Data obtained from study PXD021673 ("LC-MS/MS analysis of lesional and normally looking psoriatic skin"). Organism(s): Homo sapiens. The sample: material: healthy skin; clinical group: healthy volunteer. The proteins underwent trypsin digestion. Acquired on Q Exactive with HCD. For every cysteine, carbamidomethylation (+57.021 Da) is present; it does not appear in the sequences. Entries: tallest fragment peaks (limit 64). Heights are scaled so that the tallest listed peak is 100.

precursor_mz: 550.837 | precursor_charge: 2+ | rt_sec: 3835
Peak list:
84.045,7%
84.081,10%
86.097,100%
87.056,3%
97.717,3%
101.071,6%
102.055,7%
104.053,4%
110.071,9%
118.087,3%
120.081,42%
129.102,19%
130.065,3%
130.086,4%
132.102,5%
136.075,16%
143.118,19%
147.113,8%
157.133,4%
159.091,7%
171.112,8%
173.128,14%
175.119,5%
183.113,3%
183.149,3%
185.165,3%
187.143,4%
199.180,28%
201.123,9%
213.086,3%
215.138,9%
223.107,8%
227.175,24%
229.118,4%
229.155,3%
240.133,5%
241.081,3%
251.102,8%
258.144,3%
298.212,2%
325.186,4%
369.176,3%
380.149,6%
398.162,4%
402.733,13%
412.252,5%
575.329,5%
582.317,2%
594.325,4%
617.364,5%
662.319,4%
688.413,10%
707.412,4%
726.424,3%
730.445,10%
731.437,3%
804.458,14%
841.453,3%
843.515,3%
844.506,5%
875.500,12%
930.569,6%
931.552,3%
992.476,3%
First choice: GLSLLQQLTK (0.70); or other (0.30)
Observed mass: 1099.659 Da
Fragment annotation:
86.097  immonium L/I
143.118  a2
129.102  y1-H2O
730.445  y6
84.081  immonium K-NH3
147.113  y1
171.112  b2
84.045  immonium Q-NH3
930.569  y8
101.071  immonium Q
617.364  y5
240.133  b3-H2O
130.086  y1-NH3
258.144  b3